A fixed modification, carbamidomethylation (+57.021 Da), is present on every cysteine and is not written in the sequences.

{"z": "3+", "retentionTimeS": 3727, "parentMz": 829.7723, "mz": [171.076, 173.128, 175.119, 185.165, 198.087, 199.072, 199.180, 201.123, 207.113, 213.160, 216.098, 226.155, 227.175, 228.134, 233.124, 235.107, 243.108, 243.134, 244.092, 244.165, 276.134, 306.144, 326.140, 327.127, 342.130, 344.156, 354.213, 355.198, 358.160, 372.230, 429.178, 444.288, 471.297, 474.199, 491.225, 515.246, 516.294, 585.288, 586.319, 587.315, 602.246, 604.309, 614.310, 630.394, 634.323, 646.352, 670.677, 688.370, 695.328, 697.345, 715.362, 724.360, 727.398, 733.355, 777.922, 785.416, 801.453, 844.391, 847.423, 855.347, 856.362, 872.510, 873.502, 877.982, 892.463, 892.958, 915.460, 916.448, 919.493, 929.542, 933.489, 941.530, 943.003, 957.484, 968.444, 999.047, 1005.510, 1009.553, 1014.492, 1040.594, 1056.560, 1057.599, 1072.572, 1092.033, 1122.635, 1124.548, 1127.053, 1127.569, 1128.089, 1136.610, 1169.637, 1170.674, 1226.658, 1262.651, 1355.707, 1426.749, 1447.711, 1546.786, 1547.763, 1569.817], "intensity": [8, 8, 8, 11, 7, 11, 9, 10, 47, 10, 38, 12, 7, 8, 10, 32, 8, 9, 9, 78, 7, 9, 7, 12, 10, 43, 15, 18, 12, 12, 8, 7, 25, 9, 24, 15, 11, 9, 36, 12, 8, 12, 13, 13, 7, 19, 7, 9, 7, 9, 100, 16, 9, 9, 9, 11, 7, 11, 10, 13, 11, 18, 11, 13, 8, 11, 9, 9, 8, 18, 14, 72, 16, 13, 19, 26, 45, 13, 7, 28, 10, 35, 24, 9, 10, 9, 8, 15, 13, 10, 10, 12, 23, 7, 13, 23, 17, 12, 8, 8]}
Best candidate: TNQFLESLKAEGEVILEDVQPK
Probability: 99%
Other candidates: none close
Modified residues: none; Chemical formula: C110H179N27O38; Theoretical neutral mass: 2486.2904 Da; Precursor error: +1.9 ppm; Bond coverage: 17 of 21; Order taken from the database: T1-N2, S7-L8, P21-K22
Marked peaks: {"173.13": "internal-SL-CO", "185.17": "internal-VI-CO", "198.09": "b2-H2O", "199.07": "b2-NH3", "199.18": "internal-IL-CO", "201.12": "internal-SL", "213.16": "internal-VI", "216.10": "b2", "226.16": "y2-H2O", "227.18": "internal-IL", "228.13": "internal-VQ", "243.11": "internal-NQ", "243.13": "internal-LE", "244.17": "y2", "276.13": "internal-QF", "326.14": "b3-H2O", "327.13": "b3-NH3", "344.16": "b3", "354.21": "y3-H2O", "355.20": "y3-NH3", "358.16": "internal-LED", "372.23": "y3", "471.30": "y4", "474.20": "b4-NH3", "491.23": "b4", "586.32": "y5", "604.31": "b5", "697.35": "y6-H2O", "715.36": "y6", "724.36": "b13 2+", "733.36": "b6", "777.92": "y14 2+", "877.98": "y16 2+", "915.46": "b8-H2O", "916.45": "b8-NH3", "933.49": "y17-H2O 2+", "941.53": "y8", "999.05": "y18 2+", "1040.59": "y9", "1072.57": "y19 2+", "1128.09": "y20-NH3 2+", "1136.61": "y20 2+", "1169.64": "y10", "1226.66": "y11", "1355.71": "y12", "1426.75": "y13", "1447.71": "b13", "1546.79": "b14"}

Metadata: Digestion: trypsin. Instrument used: Q Exactive HF.